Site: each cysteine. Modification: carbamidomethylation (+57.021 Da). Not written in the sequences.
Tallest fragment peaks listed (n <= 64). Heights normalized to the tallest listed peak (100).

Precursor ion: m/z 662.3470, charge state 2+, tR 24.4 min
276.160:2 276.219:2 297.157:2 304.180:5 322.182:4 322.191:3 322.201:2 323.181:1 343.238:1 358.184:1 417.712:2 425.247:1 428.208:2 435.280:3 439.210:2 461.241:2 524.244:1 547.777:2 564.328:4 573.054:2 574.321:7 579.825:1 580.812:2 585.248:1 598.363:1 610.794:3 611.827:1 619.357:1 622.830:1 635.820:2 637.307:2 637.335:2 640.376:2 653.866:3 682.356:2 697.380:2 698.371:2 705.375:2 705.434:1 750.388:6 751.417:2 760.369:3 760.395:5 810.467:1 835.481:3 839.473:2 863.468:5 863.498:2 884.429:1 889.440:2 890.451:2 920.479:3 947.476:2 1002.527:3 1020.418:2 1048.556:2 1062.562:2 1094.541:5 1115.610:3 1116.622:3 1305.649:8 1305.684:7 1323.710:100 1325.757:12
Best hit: HAILEGEIGQKE, probability 0.99
Mods: none; Chemical formula: C57H94N16O20; Mass error: -2.7 ppm; Matched intensity: 59%; Bonds covered: 7 of 11; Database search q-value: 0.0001; Observed mass: 1322.679 Da; Order taken from the database: H1-A2, G6-E7, G9-Q10, K11-E12
Peaks accounted for:
276.16: y2+
461.24: y4+
574.32: y5+
760.40: y7+
889.44: y8+
1002.53: y9+
1115.61: y10+
322.19: b3+
435.28: b4+
564.33: b5+
750.39: b7+
863.47: b8+
1048.56: b10+
304.18: b3-H2O+
579.83: b11-H2O++
835.48: a8+
1323.71: precursor+
1116.62: y10+ isotope

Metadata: Sample: Arabidopsis thaliana. Experimental condition: material: seedlings; time: 10 days; extract: anti-GFP immunoprecipitation. Protease for the digest: trypsin. Acquired on timsTOF Pro with CID.